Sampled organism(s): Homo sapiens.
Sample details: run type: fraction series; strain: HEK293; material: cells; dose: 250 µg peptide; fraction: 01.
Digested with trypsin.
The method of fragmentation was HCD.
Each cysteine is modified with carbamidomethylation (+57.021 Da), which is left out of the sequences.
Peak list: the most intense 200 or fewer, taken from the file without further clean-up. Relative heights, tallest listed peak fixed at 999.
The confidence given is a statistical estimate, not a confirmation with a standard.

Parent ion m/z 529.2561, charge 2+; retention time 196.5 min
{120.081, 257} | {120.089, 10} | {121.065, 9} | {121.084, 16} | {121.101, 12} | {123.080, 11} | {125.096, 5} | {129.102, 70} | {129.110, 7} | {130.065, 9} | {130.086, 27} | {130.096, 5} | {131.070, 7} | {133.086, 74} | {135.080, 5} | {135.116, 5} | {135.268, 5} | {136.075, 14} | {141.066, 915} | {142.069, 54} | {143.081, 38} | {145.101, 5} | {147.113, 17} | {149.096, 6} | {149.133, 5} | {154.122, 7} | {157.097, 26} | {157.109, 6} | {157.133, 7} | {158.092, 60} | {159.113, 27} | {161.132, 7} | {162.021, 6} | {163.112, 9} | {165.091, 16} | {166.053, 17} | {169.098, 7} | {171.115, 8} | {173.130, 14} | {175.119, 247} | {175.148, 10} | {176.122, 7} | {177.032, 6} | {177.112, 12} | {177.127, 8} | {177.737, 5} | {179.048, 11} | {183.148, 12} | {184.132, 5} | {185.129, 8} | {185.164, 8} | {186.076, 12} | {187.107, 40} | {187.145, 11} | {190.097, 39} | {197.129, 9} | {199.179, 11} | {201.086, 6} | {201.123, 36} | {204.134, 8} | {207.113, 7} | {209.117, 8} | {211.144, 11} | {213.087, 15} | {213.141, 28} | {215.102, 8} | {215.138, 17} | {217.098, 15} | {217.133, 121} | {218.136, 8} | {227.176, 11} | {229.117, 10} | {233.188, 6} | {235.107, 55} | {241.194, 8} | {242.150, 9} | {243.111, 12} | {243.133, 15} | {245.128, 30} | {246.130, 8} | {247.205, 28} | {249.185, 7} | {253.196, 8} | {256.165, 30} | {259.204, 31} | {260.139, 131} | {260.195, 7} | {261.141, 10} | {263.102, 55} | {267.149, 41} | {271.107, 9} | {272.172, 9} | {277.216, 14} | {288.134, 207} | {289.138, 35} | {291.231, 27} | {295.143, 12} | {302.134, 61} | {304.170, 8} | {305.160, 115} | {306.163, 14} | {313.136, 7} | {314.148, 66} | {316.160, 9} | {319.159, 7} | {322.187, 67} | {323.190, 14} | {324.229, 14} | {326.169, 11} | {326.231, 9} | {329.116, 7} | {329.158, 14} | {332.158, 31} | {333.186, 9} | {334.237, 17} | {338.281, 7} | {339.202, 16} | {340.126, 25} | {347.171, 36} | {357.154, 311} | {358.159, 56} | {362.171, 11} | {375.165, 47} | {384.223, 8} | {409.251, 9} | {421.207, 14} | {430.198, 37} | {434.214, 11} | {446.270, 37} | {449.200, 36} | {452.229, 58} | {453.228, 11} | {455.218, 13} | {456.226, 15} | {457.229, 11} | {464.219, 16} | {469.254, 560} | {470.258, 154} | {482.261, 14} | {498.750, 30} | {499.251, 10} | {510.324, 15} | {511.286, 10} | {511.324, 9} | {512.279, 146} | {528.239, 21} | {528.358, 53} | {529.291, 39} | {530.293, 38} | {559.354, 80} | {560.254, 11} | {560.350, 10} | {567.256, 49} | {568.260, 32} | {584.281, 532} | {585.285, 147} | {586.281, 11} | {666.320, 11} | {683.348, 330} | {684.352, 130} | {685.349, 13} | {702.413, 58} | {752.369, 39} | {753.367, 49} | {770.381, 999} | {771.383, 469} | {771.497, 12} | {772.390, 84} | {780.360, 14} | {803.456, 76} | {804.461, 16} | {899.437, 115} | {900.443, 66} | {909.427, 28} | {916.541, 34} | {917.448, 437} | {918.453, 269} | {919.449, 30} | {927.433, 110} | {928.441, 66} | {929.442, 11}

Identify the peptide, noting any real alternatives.
* (carb)-PFSVDFFR (confidence 0.99)

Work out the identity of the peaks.
imm. F (120.081), imm. F isotope (121.084), b1 (141.066), b1 isotope (142.069), y1-18 (157.109), y1-17 (158.092), internal-SV-28 (159.113), internal-SV-18 (169.098), y1 (175.119), y1 isotope (176.122), internal-SV (187.107), internal-FS-28 (207.113), internal-VD (215.102), internal-FS-18 (217.098), internal-FS (235.107), a2 (260.139), a2 isotope (261.141), internal-DF (263.102), internal-FF-28 (267.149), b2 (288.134), b2 isotope (289.138), internal-FF (295.143), internal-SVD (302.134), y2-17 (305.160), y2-17 isotope (306.163), y2 (322.187), y2 isotope (323.190), a3 (347.171), b3-18 (357.154), b3-18 isotope (358.159), internal-VDF (362.171), b3 (375.165), internal-FSVD (449.200), y3-17 (452.229), y3-17 isotope (453.228), b4-18 (456.226), y3 (469.254), y3 isotope (470.258), y4-17 (567.256), y4-17 isotope (568.260), y4 (584.281), y4 isotope (585.285), y5-17 (666.320), y5 (683.348), y5 isotope (684.352), y5 2nd isotope (685.349), y6-18 (752.369), y6 (770.381), y6 isotope (771.383), y6 2nd isotope (772.390), y7-18 (899.437), y7-18 isotope (900.443), y7 (917.448), y7 isotope (918.453), y7 2nd isotope (919.449)

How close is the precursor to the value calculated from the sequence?
The theoretical m/z is 529.2587, which gives an error of -4.9 ppm.

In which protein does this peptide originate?
U3 small nucleolar RNA-associated protein 6 homolog (UTP6, Q9NYH9), residues 505 to 512.

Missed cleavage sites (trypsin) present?
Zero missed sites.